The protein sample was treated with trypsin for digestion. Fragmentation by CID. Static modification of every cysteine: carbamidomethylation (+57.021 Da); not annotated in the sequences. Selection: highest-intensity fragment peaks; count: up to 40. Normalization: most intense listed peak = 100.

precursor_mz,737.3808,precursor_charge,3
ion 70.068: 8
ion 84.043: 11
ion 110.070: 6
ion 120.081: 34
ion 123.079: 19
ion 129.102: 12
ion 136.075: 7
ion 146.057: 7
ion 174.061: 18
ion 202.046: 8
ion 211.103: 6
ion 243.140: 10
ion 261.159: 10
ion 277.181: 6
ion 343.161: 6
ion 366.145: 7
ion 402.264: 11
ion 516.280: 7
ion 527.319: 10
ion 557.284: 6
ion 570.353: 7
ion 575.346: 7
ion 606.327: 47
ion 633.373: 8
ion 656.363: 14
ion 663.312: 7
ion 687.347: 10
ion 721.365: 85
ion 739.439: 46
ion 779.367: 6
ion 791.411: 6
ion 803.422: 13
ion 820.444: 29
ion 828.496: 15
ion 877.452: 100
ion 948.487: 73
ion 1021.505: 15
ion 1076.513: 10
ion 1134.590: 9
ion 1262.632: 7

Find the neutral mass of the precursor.
2209.121 Da, from (m/z − 1.00728) × 3.

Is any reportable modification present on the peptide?
Yes, dioxidation on W8.

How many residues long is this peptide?
Peptide length = 19 residues.

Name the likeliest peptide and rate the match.
VKDALEFW[Dioxidation]LQAGVDGFQVR
Certainty: 0.90

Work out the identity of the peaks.
* 84.043 = immonium E-H2O
* 120.081 = immonium F
* 343.161 = int. AGVD
* 366.145 = int. FW[Dioxidation]
* 527.319 = b(5)
* 606.327 = y(5)
* 656.363 = b(6)
* 687.347 = b(12)-NH3^2
* 721.365 = y(6)
* 803.422 = b(7)
* 820.444 = y(7)
* 877.452 = y(8)
* 948.487 = y(9)
* 1021.505 = b(8)
* 1134.590 = b(9)
* 1262.632 = b(10)

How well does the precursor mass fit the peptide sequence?
A theoretical m/z of 737.3795 puts the error at +1.7 ppm.